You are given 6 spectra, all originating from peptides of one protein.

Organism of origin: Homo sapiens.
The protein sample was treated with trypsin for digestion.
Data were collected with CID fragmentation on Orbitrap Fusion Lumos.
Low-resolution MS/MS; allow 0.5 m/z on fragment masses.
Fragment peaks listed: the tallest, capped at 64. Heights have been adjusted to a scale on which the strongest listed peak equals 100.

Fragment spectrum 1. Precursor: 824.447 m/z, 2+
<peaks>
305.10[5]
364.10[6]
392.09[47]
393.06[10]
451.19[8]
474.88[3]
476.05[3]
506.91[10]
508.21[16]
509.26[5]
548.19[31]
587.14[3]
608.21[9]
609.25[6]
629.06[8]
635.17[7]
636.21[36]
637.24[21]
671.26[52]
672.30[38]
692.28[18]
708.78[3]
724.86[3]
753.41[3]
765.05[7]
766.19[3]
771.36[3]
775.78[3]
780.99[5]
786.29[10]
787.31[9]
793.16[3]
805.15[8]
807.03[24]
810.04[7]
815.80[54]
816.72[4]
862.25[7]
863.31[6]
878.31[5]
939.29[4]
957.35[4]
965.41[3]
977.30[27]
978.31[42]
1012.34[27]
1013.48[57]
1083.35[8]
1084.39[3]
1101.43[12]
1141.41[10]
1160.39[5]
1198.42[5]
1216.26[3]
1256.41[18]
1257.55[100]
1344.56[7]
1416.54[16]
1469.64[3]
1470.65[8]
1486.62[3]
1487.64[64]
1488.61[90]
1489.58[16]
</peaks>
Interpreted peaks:
| m/z | ion |
|---|---|
| 451.19 | y1 |
| 508.21 | y2 |
| 671.26 | y3 |
| 786.29 | y4 |
| 1012.34 | y6 |
| 506.91 | y6²⁺ |
| 1256.41 | y8 |
| 629.06 | y8²⁺ |
| 392.09 | b1 |
| 636.21 | b3 |
| 862.25 | b5 |
| 977.30 | b6 |
| 1141.41 | y7-H2O |
| 364.10 | a1 |
| 608.21 | a3 |
| 393.06 | b1 13C |
| 509.26 | y2 13C |
Candidates, best first: {"(tmtpro)-SPFPEDYGK(tmtpro)": 0.98}

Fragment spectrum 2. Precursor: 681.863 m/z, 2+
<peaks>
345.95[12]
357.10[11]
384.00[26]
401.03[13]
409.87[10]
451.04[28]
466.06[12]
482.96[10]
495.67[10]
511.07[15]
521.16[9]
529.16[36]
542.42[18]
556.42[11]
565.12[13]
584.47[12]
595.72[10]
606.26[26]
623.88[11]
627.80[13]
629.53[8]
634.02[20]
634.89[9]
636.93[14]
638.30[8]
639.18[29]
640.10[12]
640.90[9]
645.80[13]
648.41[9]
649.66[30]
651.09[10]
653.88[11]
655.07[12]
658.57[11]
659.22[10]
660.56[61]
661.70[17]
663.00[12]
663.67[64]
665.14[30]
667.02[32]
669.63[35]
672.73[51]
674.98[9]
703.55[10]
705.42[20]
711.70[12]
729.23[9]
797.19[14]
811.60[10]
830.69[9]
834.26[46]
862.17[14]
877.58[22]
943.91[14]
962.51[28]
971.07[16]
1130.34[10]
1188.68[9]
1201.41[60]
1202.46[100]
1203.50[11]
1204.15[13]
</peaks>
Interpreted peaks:
| m/z | ion |
|---|---|
| 401.03 | y3 |
| 529.16 | y4 |
| 729.23 | y6 |
| 521.16 | b2 |
| 705.42 | b4 |
| 834.26 | b5 |
| 962.51 | b6 |
| 606.26 | a3 |
| 672.73 | p-H2O²⁺ |
Candidates, best first: {"(tmtpro)-SELAEQPER": 0.99}

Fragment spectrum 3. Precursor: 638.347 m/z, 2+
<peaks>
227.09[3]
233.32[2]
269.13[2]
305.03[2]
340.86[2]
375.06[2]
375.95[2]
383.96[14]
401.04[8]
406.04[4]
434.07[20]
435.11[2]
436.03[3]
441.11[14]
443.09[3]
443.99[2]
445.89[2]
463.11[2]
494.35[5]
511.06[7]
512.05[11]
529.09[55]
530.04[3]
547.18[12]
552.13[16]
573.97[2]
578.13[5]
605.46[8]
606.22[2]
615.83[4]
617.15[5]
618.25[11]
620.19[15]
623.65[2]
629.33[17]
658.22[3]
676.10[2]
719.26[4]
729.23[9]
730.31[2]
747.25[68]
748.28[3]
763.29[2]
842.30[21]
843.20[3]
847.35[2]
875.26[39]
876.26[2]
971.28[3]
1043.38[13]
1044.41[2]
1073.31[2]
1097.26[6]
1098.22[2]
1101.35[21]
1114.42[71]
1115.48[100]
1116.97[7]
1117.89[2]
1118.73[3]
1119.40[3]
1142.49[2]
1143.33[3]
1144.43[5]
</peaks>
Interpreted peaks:
| m/z | ion |
|---|---|
| 401.04 | y3 |
| 529.09 | y4 |
| 658.22 | y5 |
| 729.23 | y6 |
| 842.30 | y7 |
| 434.07 | b1 |
| 547.18 | b2 |
| 618.25 | b3 |
| 747.25 | b4 |
| 875.26 | b5 |
| 1101.35 | b7 |
| 383.96 | y3-NH3 |
| 511.06 | y4-H2O |
| 512.05 | y4-NH3 |
| 406.04 | a1 |
| 719.26 | a4 |
| 847.35 | a5 |
| 629.33 | p-H2O²⁺ |
| 435.11 | b1 13C |
| 530.04 | y4 13C |
| 730.31 | y6 13C |
| 748.28 | b4 13C |
| 843.20 | y7 13C |
| 876.26 | b5 13C |
Candidates, best first: {"(tmtpro)-ELAEQPER": 0.99}

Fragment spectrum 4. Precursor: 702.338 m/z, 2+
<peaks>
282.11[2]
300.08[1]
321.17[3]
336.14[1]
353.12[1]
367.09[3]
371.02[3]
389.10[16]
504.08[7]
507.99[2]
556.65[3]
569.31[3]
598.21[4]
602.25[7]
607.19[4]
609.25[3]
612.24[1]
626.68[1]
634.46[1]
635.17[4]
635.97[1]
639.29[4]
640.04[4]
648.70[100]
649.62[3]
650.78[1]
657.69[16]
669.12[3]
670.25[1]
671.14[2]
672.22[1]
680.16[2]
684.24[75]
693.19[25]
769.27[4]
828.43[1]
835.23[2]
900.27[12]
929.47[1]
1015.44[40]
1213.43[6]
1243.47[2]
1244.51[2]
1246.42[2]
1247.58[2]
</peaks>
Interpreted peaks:
| m/z | ion |
|---|---|
| 389.10 | y4 |
| 504.08 | y5 |
| 635.17 | y6 |
| 569.31 | b2 |
| 769.27 | b4 |
| 900.27 | b5 |
| 1015.44 | b6 |
| 1213.43 | b8 |
| 371.02 | y4-H2O |
| 612.24 | a3 |
| 693.19 | p-H2O²⁺ |
| 635.97 | y6 13C |
Candidates, best first: {"(tmtpro)-TYAEMDPTTA": 0.99}

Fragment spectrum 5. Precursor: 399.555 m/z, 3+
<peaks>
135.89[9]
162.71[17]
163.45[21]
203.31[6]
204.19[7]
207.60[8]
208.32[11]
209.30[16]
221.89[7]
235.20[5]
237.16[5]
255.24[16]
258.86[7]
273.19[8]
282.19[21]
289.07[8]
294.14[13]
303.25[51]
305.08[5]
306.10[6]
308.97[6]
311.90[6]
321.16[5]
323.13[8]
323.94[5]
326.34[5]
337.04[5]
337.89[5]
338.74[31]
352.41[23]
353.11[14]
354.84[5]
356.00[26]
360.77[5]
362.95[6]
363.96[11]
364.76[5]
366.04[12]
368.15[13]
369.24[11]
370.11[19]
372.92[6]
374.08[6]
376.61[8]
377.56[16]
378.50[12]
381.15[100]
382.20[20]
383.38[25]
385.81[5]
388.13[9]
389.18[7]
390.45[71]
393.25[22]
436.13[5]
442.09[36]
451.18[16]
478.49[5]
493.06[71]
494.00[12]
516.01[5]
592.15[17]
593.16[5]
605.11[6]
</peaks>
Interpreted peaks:
| m/z | ion |
|---|---|
| 289.07 | y2 |
| 436.13 | y3 |
| 493.06 | y4 |
| 592.15 | y5 |
| 442.09 | b1 |
| 605.11 | b2 |
| 303.25 | b2²⁺ |
| 381.15 | b4²⁺ |
| 135.89 | Imm-Y |
| 494.00 | y4 13C |
| 593.16 | y5 13C |
Candidates, best first: {"(tmtpro)-HYVGFNR": 0.85}

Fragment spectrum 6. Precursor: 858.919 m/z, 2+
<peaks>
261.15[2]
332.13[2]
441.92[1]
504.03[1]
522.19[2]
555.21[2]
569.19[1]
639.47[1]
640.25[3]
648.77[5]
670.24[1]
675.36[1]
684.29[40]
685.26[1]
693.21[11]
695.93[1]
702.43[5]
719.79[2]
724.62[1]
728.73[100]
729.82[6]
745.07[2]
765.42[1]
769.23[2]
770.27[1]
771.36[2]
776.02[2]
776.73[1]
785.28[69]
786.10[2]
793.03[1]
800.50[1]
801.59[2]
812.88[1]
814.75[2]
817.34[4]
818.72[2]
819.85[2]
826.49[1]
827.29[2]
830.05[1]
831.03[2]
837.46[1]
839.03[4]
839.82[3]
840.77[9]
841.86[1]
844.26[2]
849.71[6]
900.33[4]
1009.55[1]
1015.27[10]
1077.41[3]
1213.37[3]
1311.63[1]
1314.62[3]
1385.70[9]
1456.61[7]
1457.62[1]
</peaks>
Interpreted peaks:
| m/z | ion |
|---|---|
| 702.43 | y7 |
| 817.34 | y8 |
| 1077.41 | y10 |
| 640.25 | b3 |
| 900.33 | b5 |
| 1015.27 | b6 |
| 1213.37 | b8 |
| 1314.62 | b9 |
| 1385.70 | b10 |
| 1456.61 | b11 |
| 684.29 | y7-H2O |
| 849.71 | p-H2O²⁺ |
| 685.26 | y7-H2O 13C |
| 1457.62 | b11 13C |
Candidates, best first: {"(tmtpro)-TYAEMDPTTAALE": 0.99}

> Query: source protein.
Histone acetyltransferase KAT8 (KAT8, Q9H7Z6).

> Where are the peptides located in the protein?
HYVGFNR (92-98), SELAEQPER (128-136), ELAEQPER (129-136), TYAEMDPTTA (155-164), TYAEMDPTTAALE (155-167), SPFPEDYGK (195-203).

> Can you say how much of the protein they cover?
38 of 458 residues; coverage 8%.